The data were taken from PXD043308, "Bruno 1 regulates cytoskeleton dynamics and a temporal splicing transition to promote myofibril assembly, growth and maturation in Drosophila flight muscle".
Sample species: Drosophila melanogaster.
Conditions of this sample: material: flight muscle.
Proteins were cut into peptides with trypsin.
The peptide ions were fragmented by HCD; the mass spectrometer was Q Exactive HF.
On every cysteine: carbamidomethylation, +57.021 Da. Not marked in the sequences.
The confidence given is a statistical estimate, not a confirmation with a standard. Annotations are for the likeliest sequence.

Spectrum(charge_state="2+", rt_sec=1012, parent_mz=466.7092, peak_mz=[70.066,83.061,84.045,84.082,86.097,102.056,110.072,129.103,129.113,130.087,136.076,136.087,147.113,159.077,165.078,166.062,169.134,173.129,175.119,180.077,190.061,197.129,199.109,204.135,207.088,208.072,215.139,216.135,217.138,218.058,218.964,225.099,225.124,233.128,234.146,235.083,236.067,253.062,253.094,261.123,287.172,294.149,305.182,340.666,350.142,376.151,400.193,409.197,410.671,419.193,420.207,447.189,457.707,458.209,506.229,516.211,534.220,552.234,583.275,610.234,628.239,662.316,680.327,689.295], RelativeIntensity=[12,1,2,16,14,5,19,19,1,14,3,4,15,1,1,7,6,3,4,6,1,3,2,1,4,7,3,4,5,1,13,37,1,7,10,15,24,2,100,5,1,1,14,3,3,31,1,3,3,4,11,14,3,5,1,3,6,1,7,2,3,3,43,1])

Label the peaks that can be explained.
147.113	y1 +K
234.146	y2 +S
305.182	y3 +A
420.207	y4 +D
583.275	y5 +Y
680.327	y6 +P
340.666	y6²⁺
409.197	y7²⁺ +H
253.094	b2 +DH
350.142	b3 +P
628.239	b5 +YD
129.103	y1-H2O
130.087	y1-NH3
216.135	y2-H2O
287.172	y3-H2O
662.316	y6-H2O
400.193	y7-H2O²⁺
235.083	b2-H2O
610.234	b5-H2O
225.099	a2
457.707	p-H2O²⁺
159.077	int AS
233.128	int PY-CO
261.123	int PY
376.151	int PYD
447.189	int PYDA
534.220	int PYDAS
70.066	P immonium
84.082	K-NH3 immonium
110.072	H immonium
136.076	Y immonium

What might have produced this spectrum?
DHPYDASK
Assignment confidence: high

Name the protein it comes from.
V-type proton ATPase subunit F 1 (Vha14-1, Q24583), residues 99 to 106.

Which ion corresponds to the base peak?
It is b2 at m/z 253.094: the first 2 residues (DH), charge 1+.

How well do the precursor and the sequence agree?
The deviation from the calculated m/z of 466.7091 is +0.3 ppm.